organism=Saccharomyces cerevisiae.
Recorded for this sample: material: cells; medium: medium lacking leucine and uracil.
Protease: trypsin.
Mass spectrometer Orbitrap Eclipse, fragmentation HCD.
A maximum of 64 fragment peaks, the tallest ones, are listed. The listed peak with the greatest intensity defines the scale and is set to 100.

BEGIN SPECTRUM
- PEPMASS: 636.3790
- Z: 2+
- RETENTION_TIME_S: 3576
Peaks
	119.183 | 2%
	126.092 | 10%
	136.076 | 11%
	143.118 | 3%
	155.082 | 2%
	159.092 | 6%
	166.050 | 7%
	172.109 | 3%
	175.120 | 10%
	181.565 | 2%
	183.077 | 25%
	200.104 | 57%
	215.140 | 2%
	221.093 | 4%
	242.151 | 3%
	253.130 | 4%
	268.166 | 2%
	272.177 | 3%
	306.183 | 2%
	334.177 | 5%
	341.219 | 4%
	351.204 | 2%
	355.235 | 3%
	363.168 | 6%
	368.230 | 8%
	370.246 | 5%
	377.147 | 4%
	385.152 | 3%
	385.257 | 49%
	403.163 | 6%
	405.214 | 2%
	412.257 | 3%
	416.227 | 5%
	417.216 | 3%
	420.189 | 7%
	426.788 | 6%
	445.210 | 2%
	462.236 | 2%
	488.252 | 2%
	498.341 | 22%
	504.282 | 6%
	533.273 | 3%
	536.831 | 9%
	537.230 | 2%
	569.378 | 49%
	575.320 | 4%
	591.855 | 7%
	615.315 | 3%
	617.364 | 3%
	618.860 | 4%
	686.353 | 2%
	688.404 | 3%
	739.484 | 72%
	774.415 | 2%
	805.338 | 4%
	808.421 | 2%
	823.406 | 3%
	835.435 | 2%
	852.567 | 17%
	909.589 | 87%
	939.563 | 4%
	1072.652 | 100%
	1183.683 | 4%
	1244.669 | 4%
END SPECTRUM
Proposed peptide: AQYGIK[Acetyl]ALPIR 0.99
Precursor mass error: +2.9 ppm | Share of listed intensity explained: 86% | Backbone bonds with an ion: 8 of 10 | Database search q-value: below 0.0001 | Residues whose order the peaks leave open: A1-Q2, P9-I10
What each peak is:
175.120: y_1
385.257: y_3
498.341: y_4
569.378: y_5
739.484: y_6
370.246: y_6^2
852.567: y_7
426.788: y_7^2
909.589: y_8
1072.652: y_9
536.831: y_9^2
200.104: b_2
363.168: b_3
420.189: b_4
533.273: b_5
774.415: b_7
368.230: y_3-NH3
1183.683: y_10-NH3
183.077: b_2-NH3
403.163: b_4-NH3
686.353: b_6-NH3
172.109: a_2
221.093: YG internal
242.151: K[Acetyl]A internal
334.177: YGI internal
341.219: GIK[Acetyl] internal
355.235: IK[Acetyl]A internal
412.257: GIK[Acetyl]A internal
462.236: QYGI internal
504.282: YGIK[Acetyl] internal
126.092: Imm-K(ac)-NH3
136.076: Imm-Y
143.118: Imm-K(ac)